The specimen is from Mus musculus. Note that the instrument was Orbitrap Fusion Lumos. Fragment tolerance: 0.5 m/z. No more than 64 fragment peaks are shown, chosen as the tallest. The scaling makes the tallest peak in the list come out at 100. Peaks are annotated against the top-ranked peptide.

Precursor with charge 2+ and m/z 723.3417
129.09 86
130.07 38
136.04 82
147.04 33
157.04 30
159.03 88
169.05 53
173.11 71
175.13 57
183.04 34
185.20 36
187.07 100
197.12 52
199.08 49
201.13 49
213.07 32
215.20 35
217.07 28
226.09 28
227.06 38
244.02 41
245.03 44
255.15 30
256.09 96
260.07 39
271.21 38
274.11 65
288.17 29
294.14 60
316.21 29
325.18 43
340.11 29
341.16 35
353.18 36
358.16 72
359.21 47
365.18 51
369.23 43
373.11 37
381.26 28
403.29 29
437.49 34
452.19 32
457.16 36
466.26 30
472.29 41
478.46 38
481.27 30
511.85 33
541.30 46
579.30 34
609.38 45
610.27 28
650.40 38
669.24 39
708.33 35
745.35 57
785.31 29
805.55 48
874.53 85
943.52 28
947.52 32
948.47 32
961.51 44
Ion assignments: y1+ at 147.04; y2+ at 294.14; y3+ at 365.18; y5+ at 609.38; y6+ at 708.33; y7+ at 805.55; y7++ at 403.29; b2+ at 187.07; b3+ at 274.11; y1-H2O+ at 129.09; y8-H3PO4+ at 874.53; y9-H3PO4+ at 961.51; b2-H2O+ at 169.05; b3-H2O+ at 256.09; b4-H2O+ at 369.23; a2+ at 159.03
ID: DASLSS[Phospho]PVMLAFK
Assignment confidence: 0.90
Not ruled out: DASLS[Phospho]SPVMLAFK, probability 0.10
Mods: phosphorylation on S6 | Error: +1.1 ppm | Explained intensity: 34% | Taxon: Mus musculus | Residues the ladder does not order: D1-A2, L4-S6, M9-L10